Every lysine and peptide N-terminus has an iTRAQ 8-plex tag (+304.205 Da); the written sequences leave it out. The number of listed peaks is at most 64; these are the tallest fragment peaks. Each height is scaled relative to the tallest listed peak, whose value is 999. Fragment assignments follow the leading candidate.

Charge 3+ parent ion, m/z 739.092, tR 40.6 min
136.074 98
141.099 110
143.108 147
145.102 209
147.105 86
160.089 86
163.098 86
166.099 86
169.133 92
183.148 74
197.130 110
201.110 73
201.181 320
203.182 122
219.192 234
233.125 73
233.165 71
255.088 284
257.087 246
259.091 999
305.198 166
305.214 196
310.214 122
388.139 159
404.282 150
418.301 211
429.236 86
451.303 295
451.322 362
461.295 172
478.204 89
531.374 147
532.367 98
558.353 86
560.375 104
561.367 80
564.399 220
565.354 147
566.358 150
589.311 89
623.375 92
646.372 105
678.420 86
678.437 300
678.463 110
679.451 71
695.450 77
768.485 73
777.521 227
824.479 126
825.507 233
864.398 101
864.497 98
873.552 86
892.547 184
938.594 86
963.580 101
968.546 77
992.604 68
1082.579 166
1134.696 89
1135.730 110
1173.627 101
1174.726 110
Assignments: {"y1+ +K": 451.322, "y2+ +I": 564.399, "y6+": 864.497, "b1+ +L": 418.301, "b2+ +L": 531.374, "b3+ +F": 678.437, "b4+ +V": 777.521, "b5+ +D": 892.547, "b6+ +A": 963.580, "whole tag": 305.214}
Best candidate: LLFVDAVSAMGGADIK
Match probability: 0.99
Not ruled out: none
Mods: only the fixed ones; Elemental formula: C86[13C]14H167N23[15N]2O28S; Monoisotopic mass: 2214.2543 Da; Matched intensity: 21%; From protein: Aspartate aminotransferase (TEU_04640, A0A097QT89); Stretches of unproven order: V7-M10, G11-D14

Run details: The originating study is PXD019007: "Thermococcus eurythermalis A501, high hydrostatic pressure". The sample analysed here came from Thermococcus eurythermalis. Protease for the digest: trypsin. Spectra from TripleTOF 5600.